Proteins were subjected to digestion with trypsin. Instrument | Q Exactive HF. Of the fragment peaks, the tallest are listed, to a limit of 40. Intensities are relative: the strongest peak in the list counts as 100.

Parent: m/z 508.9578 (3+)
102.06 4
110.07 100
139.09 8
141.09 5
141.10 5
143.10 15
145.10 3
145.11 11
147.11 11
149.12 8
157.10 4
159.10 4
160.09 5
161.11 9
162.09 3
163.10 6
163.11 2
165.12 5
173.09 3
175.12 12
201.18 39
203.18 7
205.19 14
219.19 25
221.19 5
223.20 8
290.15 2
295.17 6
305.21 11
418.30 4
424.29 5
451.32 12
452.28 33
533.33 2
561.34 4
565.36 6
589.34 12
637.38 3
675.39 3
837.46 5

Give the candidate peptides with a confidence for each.
  [iTRAQ8plex]-FHVAEEGK[iTRAQ8plex] (secure)

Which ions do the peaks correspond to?
* 110.07 = H immonium
* 452.28 = b1
* 589.34 = b2
* 451.32 = y1
* 305.21 = whole tag
* 295.17 = b2 2+
* 837.46 = y5
* 424.29 = a1
* 561.34 = a2
* 102.06 = E immonium
* 637.38 = y3

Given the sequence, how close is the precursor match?
The theoretical m/z is 508.9592, which gives an error of -2.7 ppm.